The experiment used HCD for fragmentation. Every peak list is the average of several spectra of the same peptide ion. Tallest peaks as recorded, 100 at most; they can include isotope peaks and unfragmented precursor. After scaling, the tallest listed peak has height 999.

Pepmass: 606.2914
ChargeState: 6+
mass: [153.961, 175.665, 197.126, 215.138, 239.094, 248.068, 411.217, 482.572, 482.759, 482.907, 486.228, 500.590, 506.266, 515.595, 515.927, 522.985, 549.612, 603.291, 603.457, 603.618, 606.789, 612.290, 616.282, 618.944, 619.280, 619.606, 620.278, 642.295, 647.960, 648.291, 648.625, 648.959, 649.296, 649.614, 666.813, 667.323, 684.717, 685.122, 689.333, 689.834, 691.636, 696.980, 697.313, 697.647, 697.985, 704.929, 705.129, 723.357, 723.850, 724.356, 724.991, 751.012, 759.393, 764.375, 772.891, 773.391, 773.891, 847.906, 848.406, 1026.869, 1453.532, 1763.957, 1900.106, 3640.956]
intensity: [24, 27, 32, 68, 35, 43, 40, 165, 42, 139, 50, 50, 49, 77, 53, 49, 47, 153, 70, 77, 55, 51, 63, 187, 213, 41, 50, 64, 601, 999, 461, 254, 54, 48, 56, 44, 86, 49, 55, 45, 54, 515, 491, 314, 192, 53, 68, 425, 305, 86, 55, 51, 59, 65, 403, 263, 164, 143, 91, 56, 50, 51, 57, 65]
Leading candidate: LTVDK[+15.9949]SRW[+15.9949]QQGNVFSC[+57.0215]SVMHEALHNHYTQK [about even]
Assignments: 197.13 [b2-H2O], 215.14 [b2], 248.07 [SC[+57.0215] internal], 411.22 [b4-H2O], 482.57 [b12+++], 482.91 [b12+++ isotope], 515.60 [b13+++], 515.93 [b13+++ isotope], 603.29 [p-H2O^6], 603.46 [p-NH3^6], 603.62 [p-NH3^6 isotope], 612.29 [y10-NH3++], 618.94 [y15+++], 619.28 [y15+++ isotope], 619.61 [y15+++ 2nd isotope], 647.96 [y16+++], 648.29 [y16+++ isotope], 648.63 [y16+++ 2nd isotope], 648.96 [y16+++ 3rd isotope], 689.33 [y11++], 689.83 [y11++ isotope], 696.98 [y17+++], 697.31 [y17+++ isotope], 697.65 [y17+++ 2nd isotope], 697.99 [y17+++ 3rd isotope], 723.36 [b12++], 723.85 [b12++ isotope], 724.36 [b12++ 2nd isotope], 764.38 [b13-NH3++], 772.89 [b13++], 773.39 [b13++ isotope], 773.89 [b13++ 2nd isotope], 847.91 [y14++], 848.41 [y14++ isotope]